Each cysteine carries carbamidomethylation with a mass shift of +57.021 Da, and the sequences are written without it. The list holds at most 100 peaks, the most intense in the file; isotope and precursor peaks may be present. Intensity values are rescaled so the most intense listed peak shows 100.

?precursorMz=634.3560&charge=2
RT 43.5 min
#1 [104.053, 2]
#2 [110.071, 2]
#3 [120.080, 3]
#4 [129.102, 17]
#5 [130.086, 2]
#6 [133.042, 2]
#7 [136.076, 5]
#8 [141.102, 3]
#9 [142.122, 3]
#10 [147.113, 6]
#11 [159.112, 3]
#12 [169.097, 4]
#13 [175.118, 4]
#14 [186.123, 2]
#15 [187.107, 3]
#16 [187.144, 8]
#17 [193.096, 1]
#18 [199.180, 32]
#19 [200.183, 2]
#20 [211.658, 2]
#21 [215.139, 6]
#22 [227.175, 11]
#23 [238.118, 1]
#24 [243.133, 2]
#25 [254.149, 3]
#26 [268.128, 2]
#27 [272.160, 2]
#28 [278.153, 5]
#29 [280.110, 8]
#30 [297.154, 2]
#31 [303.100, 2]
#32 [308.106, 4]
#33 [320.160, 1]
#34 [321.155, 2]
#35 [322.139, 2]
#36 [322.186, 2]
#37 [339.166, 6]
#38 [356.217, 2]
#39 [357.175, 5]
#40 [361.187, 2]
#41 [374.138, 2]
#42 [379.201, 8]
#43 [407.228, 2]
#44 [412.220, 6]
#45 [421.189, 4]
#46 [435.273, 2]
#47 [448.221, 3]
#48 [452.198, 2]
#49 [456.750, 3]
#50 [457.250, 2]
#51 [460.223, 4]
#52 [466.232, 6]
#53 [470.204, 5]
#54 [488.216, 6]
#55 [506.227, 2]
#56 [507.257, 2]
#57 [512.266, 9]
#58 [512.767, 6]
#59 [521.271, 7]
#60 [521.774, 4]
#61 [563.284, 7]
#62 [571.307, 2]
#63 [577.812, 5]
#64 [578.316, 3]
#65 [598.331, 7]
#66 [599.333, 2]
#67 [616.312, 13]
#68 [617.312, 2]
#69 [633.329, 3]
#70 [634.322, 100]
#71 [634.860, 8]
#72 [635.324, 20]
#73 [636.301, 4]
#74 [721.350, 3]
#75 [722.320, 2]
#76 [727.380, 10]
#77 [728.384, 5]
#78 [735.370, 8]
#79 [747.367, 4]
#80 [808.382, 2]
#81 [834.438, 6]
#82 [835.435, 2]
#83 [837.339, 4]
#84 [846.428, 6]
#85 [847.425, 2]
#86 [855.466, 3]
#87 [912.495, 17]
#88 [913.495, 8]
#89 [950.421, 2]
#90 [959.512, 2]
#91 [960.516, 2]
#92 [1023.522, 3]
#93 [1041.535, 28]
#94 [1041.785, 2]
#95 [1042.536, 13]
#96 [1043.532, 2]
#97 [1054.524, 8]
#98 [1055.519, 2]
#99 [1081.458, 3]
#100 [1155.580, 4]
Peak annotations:
ion	m/z
y1 +R	175.118
y2 +F	322.186
y3 +L	435.273
y4 +Y	598.331
y5 +E	727.380
y6 +K	855.466
y7 +G	912.495
y7++	456.750
y8 +E	1041.535
y8++	521.271
y9++ +I	577.812
b2 +LI	227.175
b3 +E	356.217
y8-H2O	1023.522
y8-H2O++	512.266
a2	199.180
imm F	120.080
imm Y	136.076
a2 13C	200.183
y7++ 13C	457.250
y8-H2O++ 13C	512.767
y8++ 13C	521.774
y9++ 13C	578.316
y4 13C	599.333
y5 13C	728.384
y7 13C	913.495
y8 13C	1042.536
y8 13C2	1043.532
Rank 1: LIEGKEYLFR, very strong, 99%
Calculated monoisotopic mass: 1266.6972 Da; Explained intensity: 34%; Bond coverage: 9 of 9; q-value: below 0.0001; From protein: Titin (Ttn, A2ASS6); Protein positions: 16656-16665
Looks chimeric with: ITGYVVEMQTK, charge 2, m/z 634.83; its peaks: y1 147.113, b2 215.139, b3 272.160, y4 507.257, y5 636.301, y6 735.370, y7 834.438, y9 1054.524

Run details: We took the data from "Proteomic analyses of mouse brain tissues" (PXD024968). Organism of origin: Mus musculus. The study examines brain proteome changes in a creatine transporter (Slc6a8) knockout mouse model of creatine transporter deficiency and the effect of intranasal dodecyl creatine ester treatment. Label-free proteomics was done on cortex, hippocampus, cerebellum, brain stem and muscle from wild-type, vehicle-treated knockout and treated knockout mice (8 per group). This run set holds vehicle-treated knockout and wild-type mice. Tissue proteins run briefly into an SDS-PAGE gel, single band excised, trypsin digested; label-free shotgun LC-MS/MS on a Q Exactive HF; Mascot search against mouse SwissProt. Digestion was done with trypsin. Setup: Q Exactive HF, HCD.